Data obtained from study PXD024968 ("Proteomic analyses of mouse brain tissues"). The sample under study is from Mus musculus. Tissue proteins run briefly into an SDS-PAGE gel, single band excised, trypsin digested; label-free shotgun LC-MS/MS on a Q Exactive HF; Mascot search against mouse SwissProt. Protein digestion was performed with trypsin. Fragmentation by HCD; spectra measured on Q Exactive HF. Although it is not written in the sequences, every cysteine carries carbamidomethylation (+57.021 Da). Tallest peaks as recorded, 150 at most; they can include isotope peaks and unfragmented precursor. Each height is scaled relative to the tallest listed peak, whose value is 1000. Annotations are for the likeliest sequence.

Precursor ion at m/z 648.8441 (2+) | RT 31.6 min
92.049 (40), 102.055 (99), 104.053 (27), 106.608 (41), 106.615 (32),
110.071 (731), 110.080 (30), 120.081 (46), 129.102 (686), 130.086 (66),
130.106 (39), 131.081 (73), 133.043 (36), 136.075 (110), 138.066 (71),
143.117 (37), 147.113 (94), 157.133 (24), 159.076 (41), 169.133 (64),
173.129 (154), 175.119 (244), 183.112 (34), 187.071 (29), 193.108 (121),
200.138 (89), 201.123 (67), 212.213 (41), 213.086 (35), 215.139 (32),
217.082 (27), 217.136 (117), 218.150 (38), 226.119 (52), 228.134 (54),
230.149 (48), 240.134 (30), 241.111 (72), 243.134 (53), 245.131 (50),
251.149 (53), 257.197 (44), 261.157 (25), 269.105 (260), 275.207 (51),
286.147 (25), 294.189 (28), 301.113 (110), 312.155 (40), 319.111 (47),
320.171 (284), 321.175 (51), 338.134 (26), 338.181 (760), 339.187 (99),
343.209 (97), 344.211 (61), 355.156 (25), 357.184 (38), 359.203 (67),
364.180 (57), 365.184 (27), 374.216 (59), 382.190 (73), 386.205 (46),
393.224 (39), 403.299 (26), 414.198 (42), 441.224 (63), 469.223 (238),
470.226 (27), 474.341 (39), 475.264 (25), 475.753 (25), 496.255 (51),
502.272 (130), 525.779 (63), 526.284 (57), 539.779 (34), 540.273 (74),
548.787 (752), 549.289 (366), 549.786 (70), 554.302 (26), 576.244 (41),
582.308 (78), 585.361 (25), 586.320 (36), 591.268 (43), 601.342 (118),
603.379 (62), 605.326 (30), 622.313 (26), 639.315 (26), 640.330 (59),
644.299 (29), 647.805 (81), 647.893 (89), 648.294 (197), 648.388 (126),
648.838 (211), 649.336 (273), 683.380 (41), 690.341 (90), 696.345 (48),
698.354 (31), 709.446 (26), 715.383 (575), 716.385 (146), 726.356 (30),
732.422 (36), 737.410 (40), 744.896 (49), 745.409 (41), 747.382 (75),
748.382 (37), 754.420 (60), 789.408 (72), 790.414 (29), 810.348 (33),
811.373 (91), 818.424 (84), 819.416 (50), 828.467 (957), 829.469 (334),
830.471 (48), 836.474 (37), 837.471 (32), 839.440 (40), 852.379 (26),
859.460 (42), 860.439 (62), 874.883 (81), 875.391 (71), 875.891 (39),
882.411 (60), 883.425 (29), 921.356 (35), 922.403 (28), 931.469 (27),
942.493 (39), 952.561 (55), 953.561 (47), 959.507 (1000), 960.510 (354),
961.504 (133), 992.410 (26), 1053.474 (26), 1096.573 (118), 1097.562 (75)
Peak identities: y1 175.119; y3 374.216; y4 502.272; y5 601.342; y6 715.383; y7 828.467; y8 959.507; y9 1096.573; y9++ 548.787; y10++ 605.326; b2 201.123; b3 338.181; b4 469.223; b5 582.308; b6 696.345; y2-NH3 286.147; y3-NH3 357.184; y6-NH3 698.354; y9-NH3++ 540.273; b2-H2O 183.112; b3-H2O 320.171; a2 173.129; a4 441.224; precursor-NH3++ 640.330; IN-CO internal 200.138; MI-CO internal 217.136; IN internal 228.134; HM-CO internal 241.111; MI internal 245.131; LH internal 251.149; HM internal 269.105; LHM internal 382.190; imm. M 104.053; imm. H 110.071; b3-H2O iso1 321.175; b3 iso1 339.187; b4 iso1 470.226; y9++ iso1 549.289; y9++ iso2 549.786; y6 iso1 716.385; y7 iso1 829.469; y7 iso2 830.471; y8 iso1 960.510
Best match: SLHMINVQAQR
Match probability: 99%
Formula: C54H93N19O16S; Theoretical neutral mass: 1295.6768 Da; Mass error: -2.5 ppm; Intensity explained: 58%; Backbone bonds with an ion: 9 of 10; Taxon: Mus musculus; Observed mass: 1295.674 Da; Order not shown by the fragments: A9-Q10
Probably co-isolated: SSCTAVVDVSDR/2 at m/z 648.30, with y5 591.268; y6 690.341; y7 789.408; y8 860.439